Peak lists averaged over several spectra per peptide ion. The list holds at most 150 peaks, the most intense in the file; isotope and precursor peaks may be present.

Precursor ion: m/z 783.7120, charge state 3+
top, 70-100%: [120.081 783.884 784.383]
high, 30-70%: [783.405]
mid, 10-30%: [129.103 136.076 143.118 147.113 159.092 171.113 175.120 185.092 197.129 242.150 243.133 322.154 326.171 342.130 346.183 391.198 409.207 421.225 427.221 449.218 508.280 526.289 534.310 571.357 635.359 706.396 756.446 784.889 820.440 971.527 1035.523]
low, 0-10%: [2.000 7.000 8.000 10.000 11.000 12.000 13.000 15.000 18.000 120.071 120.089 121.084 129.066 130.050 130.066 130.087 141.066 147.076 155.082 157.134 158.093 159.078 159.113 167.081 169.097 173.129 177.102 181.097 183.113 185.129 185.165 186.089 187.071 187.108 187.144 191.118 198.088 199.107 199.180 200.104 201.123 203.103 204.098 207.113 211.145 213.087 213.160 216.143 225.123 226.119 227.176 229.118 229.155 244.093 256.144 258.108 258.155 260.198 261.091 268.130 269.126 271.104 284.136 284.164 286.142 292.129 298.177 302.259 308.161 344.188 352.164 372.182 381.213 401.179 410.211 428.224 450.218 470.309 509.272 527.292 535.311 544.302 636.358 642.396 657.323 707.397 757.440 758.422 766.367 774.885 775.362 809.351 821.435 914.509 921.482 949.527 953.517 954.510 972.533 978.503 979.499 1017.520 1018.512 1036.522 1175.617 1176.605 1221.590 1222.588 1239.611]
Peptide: ELTTVMSNSFGFGGTNATLVM(ox)R
Est. probability: 99%
Formula: C100H161N27O34S2
Explained intensity: 37%
Cleavages seen: 14 of 21
Source protein: 3-oxoacyl-[acyl-carrier-protein] synthase 1 (fabB, P0A953)
Protein's organism: Escherichia coli
Ion assignments: 175.120 (y1), 322.154 (y2), 421.225 (y3), 534.310 (y4), 635.359 (y5), 706.396 (y6), 820.440 (y7), 921.482 (y8), 978.503 (y9), 1035.523 (y10), 1239.611 (y12), 243.133 (b2), 344.188 (b3), 544.302 (b5), 158.093 (y1-NH3), 258.155 (y2-CH4SO), 470.309 (y4-CH4SO), 571.357 (y5-CH4SO), 642.396 (y6-CH4SO), 756.446 (y7-CH4SO), 914.509 (y9-CH4SO), 971.527 (y10-CH4SO), 1017.520 (y10-H2O), 509.272 (y10-H2O 2+), 1175.617 (y12-CH4SO), 1221.590 (y12-H2O), 225.123 (b2-H2O), 326.171 (b3-H2O), 427.221 (b4-H2O), 526.289 (b5-H2O), 657.323 (b6-H2O), 292.129 (internal-SFG), 352.164 (internal-FGF), 120.081 (imm F), 121.084 (imm F iso1), 428.224 (b4-H2O iso1), 527.292 (b5-H2O iso1), 535.311 (y4 iso1), 636.358 (y5 iso1), 707.397 (y6 iso1), 757.440 (y7-CH4SO iso1), 821.435 (y7 iso1), 972.533 (y10-CH4SO iso1), 979.499 (y9 iso1), 1018.512 (y10-H2O iso1), 1036.522 (y10 iso1), 1176.605 (y12-CH4SO iso1), 1222.588 (y12-H2O iso1)

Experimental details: The sample was sourced from Escherichia coli. Note that fragmentation was by HCD.